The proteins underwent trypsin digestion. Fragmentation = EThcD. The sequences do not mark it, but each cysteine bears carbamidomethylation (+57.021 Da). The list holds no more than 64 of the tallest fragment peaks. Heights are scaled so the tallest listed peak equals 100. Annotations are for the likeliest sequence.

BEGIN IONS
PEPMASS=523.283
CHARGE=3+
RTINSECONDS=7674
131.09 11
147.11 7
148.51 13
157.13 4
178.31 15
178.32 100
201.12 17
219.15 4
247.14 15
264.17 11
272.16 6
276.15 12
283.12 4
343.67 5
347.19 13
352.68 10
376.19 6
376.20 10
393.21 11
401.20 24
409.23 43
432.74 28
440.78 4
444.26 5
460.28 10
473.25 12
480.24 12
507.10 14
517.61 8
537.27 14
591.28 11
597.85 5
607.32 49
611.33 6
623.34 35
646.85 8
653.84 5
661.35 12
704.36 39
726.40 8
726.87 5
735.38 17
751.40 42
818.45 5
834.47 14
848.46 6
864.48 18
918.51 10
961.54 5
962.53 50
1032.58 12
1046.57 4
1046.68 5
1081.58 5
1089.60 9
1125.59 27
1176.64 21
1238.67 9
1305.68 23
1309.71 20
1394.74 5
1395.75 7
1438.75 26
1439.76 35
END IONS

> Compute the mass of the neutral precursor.
Computed: 1566.827 Da. Method: (m/z − 1.00728) × 3.

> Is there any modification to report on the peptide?
Nope.

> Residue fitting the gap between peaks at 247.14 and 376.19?
The residue matching the gap of 129.05 is glutamate (E), residue mass 129.04.

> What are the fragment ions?
| m/z | ion |
|---|---|
| 147.11 | y1 |
| 276.15 | y2 |
| 347.19 | y3 |
| 460.28 | y4 |
| 623.34 | y5 |
| 751.40 | y6 |
| 376.20 | y6^2 |
| 864.48 | y7 |
| 432.74 | y7^2 |
| 661.35 | y12^2 |
| 131.09 | z1 |
| 444.26 | z4 |
| 607.32 | z5 |
| 735.38 | z6 |
| 848.46 | z7 |
| 961.54 | z8 |
| 1032.58 | z9 |
| 1089.60 | z10 |
| 1176.64 | z11 |
| 1305.68 | z12 |
| 726.87 | z13^2 |
| 247.14 | b2 |
| 376.19 | b3 |
| 591.28 | b6 |
| 704.36 | b7 |
| 264.17 | c2 |
| 393.21 | c3 |
| 480.24 | c4 |
| 537.27 | c5 |
| 834.47 | c8 |
| 962.53 | c9 |
| 1125.59 | c10 |
| 1238.67 | c11 |
| 1309.71 | c12 |
| 1438.75 | c13 |
| 219.15 | a2 |
| 517.61 | prec-NH3^3 |
| 1439.76 | c13 isotope |

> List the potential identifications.
VFESGAILQYLAEK - 99%